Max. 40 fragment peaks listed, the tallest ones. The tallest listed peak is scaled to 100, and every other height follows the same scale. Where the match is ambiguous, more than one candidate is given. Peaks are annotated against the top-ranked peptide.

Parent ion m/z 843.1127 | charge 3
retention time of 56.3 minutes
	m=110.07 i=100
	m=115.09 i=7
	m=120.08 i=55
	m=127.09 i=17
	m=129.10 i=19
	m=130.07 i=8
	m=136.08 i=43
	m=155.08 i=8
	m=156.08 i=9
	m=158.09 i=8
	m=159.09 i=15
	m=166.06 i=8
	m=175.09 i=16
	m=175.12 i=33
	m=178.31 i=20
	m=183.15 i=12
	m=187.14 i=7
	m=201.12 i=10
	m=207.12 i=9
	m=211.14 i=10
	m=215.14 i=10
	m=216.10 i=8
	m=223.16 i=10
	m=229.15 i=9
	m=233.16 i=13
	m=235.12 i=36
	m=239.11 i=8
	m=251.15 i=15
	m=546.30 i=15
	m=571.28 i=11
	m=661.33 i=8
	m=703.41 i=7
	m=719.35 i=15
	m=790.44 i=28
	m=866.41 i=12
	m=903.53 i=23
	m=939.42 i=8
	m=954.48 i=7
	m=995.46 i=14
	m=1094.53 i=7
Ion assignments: immonium H (110.07), immonium Y (136.08), y1-17 (158.09), y1 (175.12), y6 (703.41), y7 (790.44), b9-17 (866.41), y8 (903.53), b10 (954.48)
Putative peptide: YGGAGVQHIALNTDNIISSITNLR
How sure: 0.60
Not ruled out: another sequence or form 0.40

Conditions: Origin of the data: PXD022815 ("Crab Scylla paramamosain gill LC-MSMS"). This sample is of Scylla paramamosain origin. Digestion: trypsin. Instrument: Orbitrap Fusion Lumos, HCD.